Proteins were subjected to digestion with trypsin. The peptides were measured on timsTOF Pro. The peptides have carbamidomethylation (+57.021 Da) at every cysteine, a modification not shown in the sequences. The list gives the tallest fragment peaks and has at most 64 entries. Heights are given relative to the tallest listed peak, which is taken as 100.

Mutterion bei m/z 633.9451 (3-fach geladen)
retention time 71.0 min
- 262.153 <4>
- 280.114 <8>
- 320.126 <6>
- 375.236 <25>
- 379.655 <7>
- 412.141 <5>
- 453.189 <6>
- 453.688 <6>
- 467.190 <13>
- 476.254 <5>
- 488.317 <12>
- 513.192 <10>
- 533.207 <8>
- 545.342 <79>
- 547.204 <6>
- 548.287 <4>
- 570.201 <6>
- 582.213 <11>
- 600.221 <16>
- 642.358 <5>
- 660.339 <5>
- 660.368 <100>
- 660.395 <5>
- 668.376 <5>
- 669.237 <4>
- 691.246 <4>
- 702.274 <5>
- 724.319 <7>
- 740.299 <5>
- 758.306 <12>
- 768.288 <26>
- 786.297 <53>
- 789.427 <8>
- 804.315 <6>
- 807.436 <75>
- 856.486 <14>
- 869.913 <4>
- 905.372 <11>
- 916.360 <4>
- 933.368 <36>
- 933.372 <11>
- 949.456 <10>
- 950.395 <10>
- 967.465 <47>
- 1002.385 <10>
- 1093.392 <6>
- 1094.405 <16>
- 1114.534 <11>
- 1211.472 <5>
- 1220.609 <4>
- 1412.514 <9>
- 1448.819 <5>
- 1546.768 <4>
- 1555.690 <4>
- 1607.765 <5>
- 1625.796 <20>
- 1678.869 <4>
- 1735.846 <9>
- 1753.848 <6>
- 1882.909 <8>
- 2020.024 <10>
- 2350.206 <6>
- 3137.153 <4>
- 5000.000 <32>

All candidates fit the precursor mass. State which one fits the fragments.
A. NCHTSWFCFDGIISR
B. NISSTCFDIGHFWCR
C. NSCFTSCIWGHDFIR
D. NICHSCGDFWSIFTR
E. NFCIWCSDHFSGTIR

A, NCHTSWFCFDGIISR.

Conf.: 99%
Marked peaks:
660.368 → y6
545.342 → y5
807.436 → y7
786.297 → b6
967.465 → y8
933.368 → b7
768.288 → b6-H2O
375.236 → y3
600.221 → b5
467.190 → b7++
488.317 → y4
758.306 → a6
1114.534 → y9
905.372 → a7
582.213 → b5-H2O
513.192 → b4
949.456 → y8-H2O
1412.514 → b11
789.427 → y7-H2O
547.204 → b8++
570.201 → internal-FCFD
320.126 → internal-FDG
1093.392 → b8
642.358 → y6-H2O
412.141 → b3
262.153 → y2
669.237 → b10-H2O++